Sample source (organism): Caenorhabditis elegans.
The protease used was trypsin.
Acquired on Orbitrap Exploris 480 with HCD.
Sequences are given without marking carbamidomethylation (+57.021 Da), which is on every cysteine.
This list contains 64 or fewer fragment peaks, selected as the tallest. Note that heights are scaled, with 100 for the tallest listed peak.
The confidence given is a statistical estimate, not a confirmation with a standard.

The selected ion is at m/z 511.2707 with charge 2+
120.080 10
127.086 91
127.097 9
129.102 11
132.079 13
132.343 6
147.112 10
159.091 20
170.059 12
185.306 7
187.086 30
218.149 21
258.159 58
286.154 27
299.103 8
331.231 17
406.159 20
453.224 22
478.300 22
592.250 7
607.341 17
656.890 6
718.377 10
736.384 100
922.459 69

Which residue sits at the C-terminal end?
K (lysine).

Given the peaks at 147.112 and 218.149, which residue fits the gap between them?
It works out to 71.037, which fits alanine (A) (residue mass 71.037).

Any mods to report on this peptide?
No modifications to list.

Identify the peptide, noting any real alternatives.
VWEEFLAK
Probability correct: 99%

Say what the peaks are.
147.112 -> y1, 218.149 -> y2, 331.231 -> y3, 478.300 -> y4, 607.341 -> y5, 736.384 -> y6, 922.459 -> y7, 286.154 -> b2, 129.102 -> y1-H2O, 718.377 -> y6-H2O, 453.224 -> y7-NH3++, 258.159 -> a2, 406.159 -> internal-EEF, 120.080 -> imm F, 159.091 -> imm W

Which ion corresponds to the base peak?
Ion y6 is the peak at m/z 736.384: the last 6 residues (EEFLAK), charge 1+.

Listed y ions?
y1, y2, y3, y4, y5, y6 and y7.